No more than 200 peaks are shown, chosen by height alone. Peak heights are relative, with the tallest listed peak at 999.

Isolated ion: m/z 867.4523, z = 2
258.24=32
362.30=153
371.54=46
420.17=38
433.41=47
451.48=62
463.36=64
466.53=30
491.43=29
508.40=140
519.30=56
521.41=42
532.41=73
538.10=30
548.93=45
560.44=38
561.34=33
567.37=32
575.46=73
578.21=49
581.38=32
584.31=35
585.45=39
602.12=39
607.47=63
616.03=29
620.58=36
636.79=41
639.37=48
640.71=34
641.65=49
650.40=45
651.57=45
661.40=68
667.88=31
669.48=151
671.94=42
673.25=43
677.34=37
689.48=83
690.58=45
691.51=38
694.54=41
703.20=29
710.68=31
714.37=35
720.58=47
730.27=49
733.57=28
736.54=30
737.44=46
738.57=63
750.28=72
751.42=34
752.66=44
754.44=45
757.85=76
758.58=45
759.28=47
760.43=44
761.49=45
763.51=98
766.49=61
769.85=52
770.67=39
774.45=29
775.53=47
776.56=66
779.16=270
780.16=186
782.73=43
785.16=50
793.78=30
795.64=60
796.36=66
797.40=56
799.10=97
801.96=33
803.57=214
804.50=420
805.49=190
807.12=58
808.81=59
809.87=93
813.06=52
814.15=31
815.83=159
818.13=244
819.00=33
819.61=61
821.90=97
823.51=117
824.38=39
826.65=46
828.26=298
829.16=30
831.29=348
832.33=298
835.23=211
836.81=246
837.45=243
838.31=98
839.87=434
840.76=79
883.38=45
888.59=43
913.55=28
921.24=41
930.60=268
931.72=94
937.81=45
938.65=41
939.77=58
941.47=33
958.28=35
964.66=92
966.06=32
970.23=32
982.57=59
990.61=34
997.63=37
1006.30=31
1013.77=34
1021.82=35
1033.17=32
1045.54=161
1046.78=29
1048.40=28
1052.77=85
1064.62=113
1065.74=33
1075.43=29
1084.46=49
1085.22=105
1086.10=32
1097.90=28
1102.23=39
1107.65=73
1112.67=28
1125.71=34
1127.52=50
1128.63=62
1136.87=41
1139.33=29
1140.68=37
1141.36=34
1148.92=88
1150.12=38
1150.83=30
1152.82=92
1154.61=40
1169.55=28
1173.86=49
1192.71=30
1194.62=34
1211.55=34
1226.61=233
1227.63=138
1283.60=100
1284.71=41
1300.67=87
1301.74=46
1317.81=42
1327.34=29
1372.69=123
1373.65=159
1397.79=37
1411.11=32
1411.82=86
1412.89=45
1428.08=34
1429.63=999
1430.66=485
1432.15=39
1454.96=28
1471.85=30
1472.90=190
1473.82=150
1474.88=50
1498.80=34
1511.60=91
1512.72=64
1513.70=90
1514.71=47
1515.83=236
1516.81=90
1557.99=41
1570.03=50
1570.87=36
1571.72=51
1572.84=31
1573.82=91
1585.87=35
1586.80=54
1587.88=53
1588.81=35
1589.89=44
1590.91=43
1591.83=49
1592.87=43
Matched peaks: 508.40 [y2+] | 607.47 [y3+] | 930.60 [y5+] | 1045.54 [y6+] | 1372.69 [y9+] | 362.30 [b1+] | 560.44 [b3+] | 689.48 [b4+] | 804.50 [b5+] | 1127.52 [b7+] | 1226.61 [b8+] | 1283.60 [b9+] | 433.41 [y1-H2O+] | 913.55 [y5-NH3+] | 532.41 [a3+] | 661.40 [a4+] | 690.58 [b4+ isotope] | 805.49 [b5+ isotope] | 931.72 [y5+ isotope] | 1227.63 [b8+ isotope] | 1284.71 [b9+ isotope]
Peptide candidates:
* [iTRAQ8plex]-GPTEDC[Carbamidomethyl]YVGK[iTRAQ8plex]: fairly high
Mods: an iTRAQ 8-plex tag on the N-terminus, carbamidomethylation on C6 and an iTRAQ 8-plex tag on K10 | Formula: C61[13C]14H120N18[15N]2O24S | Calculated mass: 1732.8915 Da | Error: -0.9 ppm | Cleavages seen: 7 of 9 | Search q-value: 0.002 | From protein: Tissue-type plasminogen activator (Plat, P19637) | Protein positions: 208-217 | Precursor neutral mass: 1732.890 Da | Residues the ladder does not order: P2-T3, C6-Y7

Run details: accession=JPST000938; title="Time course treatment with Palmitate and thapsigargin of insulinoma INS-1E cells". Taxonomy: Rattus rattus. The sample: material: INS-1E insulinoma cells; strain: INS-1E. For digestion, trypsin was used. The peptide ions were fragmented by CID; the mass spectrometer was LTQ Orbitrap Velos. MS2 resolution: low (0.5 m/z tolerance).